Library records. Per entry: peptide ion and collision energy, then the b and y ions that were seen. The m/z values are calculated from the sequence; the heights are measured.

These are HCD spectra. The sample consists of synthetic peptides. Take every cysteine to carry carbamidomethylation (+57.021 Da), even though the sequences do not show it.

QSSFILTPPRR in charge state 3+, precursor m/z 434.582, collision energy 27
175.1190 14 <y1>
216.0979 4 <b2>
263.1664 43 <y4^2>
313.6903 30 <y5^2>
370.2323 84 <y6^2>
426.7743 100 <y7^2>
428.2728 7 <y3>
500.3085 32 <y8^2>
525.3256 26 <y4>
543.8246 55 <y9^2>
564.3140 1 <b10^2>
587.3406 30 <y10^2>
626.3733 7 <y5>
739.4573 4 <y6>

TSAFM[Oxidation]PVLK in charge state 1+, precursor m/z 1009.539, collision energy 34
147.1128 3 <y1>
189.0870 2 <b2>
260.1241 12 <b3>
260.1969 25 <y2>
359.2653 3 <y3>
407.1925 16 <b4>
456.3181 100 <y4>
554.2279 11 <b5>
603.3535 8 <y5>
651.2807 2 <b6>
750.3491 4 <b7>
821.4590 2 <y7>
863.4332 1 <b8>

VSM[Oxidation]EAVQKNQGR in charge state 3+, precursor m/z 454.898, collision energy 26
187.1077 8 <b2>
360.1990 2 <y3>
365.7014 3 <y6^2>
415.2356 4 <y7^2>
450.7541 8 <y8^2>
474.2419 7 <y4>
515.2755 16 <y9^2>
534.2228 2 <b5>
588.7932 38 <y10^2>
602.3369 6 <y5>
632.3091 100 <y11^2>
730.3954 6 <y6>
829.4639 3 <y7>
900.5010 2 <y8>
1029.5436 2 <y9>

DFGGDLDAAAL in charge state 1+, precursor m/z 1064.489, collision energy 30
263.1026 59 <b2>
320.1241 21 <b3>
377.1456 100 <b4>
492.1725 69 <b5>
605.2566 74 <b6>
720.2835 36 <b7>
791.3206 63 <b8>
862.3577 46 <b9>

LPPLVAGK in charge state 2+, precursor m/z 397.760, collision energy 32
147.1128 10 <y1>
204.1343 10 <y2>
211.1441 39 <b2>
275.1714 28 <y3>
292.6920 21 <y6^2>
308.1969 4 <b3>
341.2183 76 <y7^2>
374.2398 22 <y4>
487.3239 11 <y5>
584.3766 100 <y6>
681.4294 22 <y7>

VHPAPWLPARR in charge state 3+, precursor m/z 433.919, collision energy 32
175.1190 19 <y1>
237.1346 52 <b2>
250.1586 4 <y4^2>
306.7007 2 <y5^2>
399.7403 2 <y6^2>
401.2239 3 <b7^2>
448.2667 83 <y7^2>
483.7852 21 <y8^2>
499.3099 23 <y4>
532.3116 100 <y9^2>
612.3940 6 <y5>
798.4733 3 <y6>
895.5261 6 <y7>

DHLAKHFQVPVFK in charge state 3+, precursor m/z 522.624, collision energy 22
147.1128 17 <y1>
253.0931 67 <b2>
294.1812 10 <y2>
351.6877 10 <b6^2>
366.1772 20 <b3>
425.2219 13 <b7^2>
432.7525 13 <y7^2>
489.2512 10 <b8^2>
490.3024 13 <y4>
501.2820 20 <y8^2>
538.7855 20 <b9^2>
565.3093 13 <b5>
589.3708 7 <y5>
600.8480 30 <y10^2>
636.8460 23 <b11^2>
657.3901 100 <y11^2>
702.3682 3 <b6>
710.3802 27 <b12^2>
717.4294 13 <y6>
864.4978 10 <y7>

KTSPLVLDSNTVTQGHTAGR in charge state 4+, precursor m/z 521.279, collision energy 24
303.1775 3 <y3>
313.6972 9 <b6^2>
370.2393 9 <b7^2>
414.2096 28 <y8^2>
427.7527 3 <b8^2>
448.5481 3 <y13^3>
463.7438 34 <y9^2>
471.2687 3 <b9^2>
486.2428 16 <y14^3>
514.2676 34 <y10^2>
519.2656 6 <y15^3>
527.3188 62 <b5>
541.2841 3 <y5>
571.2891 28 <y11^2>
578.8140 16 <b11^2>
598.3056 9 <y6>
614.8051 44 <y12^2>
626.3872 100 <b6>
672.3185 88 <y13^2>
726.3641 3 <y7>
728.8606 41 <y14^2>
739.4713 9 <b7>
778.3948 6 <y15^2>
827.4119 16 <y8>
854.4982 9 <b8>
926.4802 3 <y9>

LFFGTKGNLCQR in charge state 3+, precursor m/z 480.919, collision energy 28
175.1190 1 <y1>
261.1598 10 <b2>
438.2294 6 <y7^2>
463.2082 4 <y3>
488.7533 5 <y8^2>
517.2640 23 <y9^2>
576.2922 2 <y4>
590.7982 100 <y10^2>
664.3324 23 <y11^2>
690.3351 2 <y5>
747.3566 15 <y6>
875.4516 2 <y7>

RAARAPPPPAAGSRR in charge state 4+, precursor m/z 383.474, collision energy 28
175.1190 26 <y1>
208.4627 9 <b6^3>
209.6297 2 <y3^2>
228.1455 75 <b2>
238.1404 7 <y4^2>
240.8136 26 <b7^3>
263.6641 84 <b5^2>
271.1559 2 <y8^3>
273.1646 18 <b8^3>
273.6590 11 <y5^2>
299.1826 4 <b3>
303.5069 5 <y9^3>
305.5155 5 <b9^3>
312.1904 100 <b6^2>
329.1945 2 <b10^3>
335.8578 17 <y10^3>
357.7039 27 <y7^2>
360.7168 14 <b7^2>
406.2303 72 <y8^2>
409.2432 9 <b8^2>
411.5705 2 <y12^3>
418.2521 3 <y3>
435.2496 4 <y13^3>
452.9251 27 <b14^3>
454.7567 72 <y9^2>
457.7696 2 <b9^2>
458.9286 75 <y14^3>
475.2736 15 <y4>
493.2881 44 <b10^2>
503.2831 56 <y10^2>
528.8067 4 <b11^2>
538.8016 17 <y11^2>
546.3107 12 <y5>
557.3174 3 <b12^2>
600.8334 2 <b13^2>
617.3478 7 <y6>
714.4006 9 <y7>
811.4533 6 <y8>
908.5061 2 <y9>

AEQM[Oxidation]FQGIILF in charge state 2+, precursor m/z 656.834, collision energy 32
166.0863 93 <y1>
201.0870 9 <b2>
279.1703 100 <y2>
329.1456 16 <b3>
476.1810 29 <b4>
623.2494 23 <b5>
751.3079 31 <b6>
808.3294 90 <b7>
921.4135 98 <b8>
1034.4976 27 <b9>

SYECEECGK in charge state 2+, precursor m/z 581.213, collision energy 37
147.1128 14 <y1>
204.1343 34 <y2>
251.1026 49 <b2>
364.1649 100 <y3>
380.1452 4 <b3>
391.6440 2 <y6^2>
493.2075 38 <y4>
622.2501 42 <y5>
782.2808 79 <y6>
911.3234 77 <y7>